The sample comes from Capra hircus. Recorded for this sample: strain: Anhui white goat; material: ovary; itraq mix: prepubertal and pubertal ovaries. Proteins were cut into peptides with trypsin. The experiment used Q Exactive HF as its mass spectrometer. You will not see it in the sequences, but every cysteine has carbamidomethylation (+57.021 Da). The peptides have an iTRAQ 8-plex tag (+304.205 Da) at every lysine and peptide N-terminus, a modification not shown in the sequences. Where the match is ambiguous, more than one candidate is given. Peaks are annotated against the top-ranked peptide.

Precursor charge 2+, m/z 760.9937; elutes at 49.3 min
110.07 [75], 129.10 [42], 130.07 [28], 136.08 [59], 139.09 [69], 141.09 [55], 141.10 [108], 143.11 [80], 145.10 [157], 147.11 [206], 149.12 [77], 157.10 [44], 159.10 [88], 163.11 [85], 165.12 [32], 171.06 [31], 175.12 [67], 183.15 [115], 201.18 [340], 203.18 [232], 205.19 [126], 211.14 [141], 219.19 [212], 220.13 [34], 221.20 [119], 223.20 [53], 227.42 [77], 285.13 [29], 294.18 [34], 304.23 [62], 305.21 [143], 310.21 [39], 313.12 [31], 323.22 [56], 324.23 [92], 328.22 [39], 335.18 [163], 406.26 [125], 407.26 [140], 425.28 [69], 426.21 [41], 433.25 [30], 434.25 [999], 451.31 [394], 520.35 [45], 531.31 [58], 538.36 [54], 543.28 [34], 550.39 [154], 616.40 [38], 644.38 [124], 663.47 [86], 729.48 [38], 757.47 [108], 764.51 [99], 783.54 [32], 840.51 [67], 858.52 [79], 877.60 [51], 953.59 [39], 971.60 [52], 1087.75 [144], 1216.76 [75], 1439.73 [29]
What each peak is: y1 451.31; y2 550.39; y3 663.47; y4 764.51; y5 877.60; y7 1087.75; b1 434.25; b2 531.31; b3 644.38; b4 757.47; b5 858.52; b6 971.60; b5-H2O 840.51; b6-H2O 953.59; a1 406.26; a3 616.40; a4 729.48; PLL internal 324.23; PLLTL internal 538.36; intact tag 305.21
Candidate: EPLLTLVK
Chance of being right: 99%
Modifications: only the fixed ones
Calculated mass: 1519.9799 Da
Bond coverage: 7 of 7